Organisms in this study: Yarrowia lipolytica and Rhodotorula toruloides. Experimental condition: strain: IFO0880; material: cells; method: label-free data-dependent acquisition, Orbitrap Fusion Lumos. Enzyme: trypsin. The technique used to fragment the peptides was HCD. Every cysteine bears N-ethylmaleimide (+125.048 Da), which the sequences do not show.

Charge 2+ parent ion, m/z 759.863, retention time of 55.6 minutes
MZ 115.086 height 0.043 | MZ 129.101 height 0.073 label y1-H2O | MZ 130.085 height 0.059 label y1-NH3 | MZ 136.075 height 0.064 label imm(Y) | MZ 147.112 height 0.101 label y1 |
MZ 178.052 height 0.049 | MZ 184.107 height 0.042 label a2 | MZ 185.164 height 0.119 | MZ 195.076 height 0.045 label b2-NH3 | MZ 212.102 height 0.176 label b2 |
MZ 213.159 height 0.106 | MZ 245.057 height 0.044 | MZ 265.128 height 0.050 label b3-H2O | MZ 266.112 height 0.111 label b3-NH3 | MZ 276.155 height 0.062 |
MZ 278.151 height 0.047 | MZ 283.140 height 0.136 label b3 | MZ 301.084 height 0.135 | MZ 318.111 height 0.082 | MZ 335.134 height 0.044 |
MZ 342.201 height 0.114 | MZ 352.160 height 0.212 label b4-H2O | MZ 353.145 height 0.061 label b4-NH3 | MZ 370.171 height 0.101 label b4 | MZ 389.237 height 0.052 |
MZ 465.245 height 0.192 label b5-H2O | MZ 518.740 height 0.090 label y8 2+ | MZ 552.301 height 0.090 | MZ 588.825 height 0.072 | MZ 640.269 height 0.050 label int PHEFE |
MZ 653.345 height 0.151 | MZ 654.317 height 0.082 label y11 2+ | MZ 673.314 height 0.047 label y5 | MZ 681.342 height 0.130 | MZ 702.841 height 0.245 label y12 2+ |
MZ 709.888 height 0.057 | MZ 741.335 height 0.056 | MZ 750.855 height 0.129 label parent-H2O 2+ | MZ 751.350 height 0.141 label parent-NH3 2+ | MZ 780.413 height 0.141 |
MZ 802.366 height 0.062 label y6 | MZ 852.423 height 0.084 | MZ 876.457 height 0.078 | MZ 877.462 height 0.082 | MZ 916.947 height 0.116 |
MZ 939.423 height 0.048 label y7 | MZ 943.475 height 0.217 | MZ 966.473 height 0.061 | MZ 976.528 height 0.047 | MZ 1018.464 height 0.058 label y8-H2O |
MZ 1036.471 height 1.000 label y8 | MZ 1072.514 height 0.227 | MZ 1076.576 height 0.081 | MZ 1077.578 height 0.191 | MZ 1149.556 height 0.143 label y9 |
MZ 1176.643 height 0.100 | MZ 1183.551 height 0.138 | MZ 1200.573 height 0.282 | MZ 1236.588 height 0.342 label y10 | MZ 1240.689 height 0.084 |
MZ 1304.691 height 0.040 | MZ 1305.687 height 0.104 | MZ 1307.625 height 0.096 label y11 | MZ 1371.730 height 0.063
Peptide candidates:
1. NPASLPHEFESYK 0.99
Bonds covered: 9 of 12
Observed mass: 1517.711 Da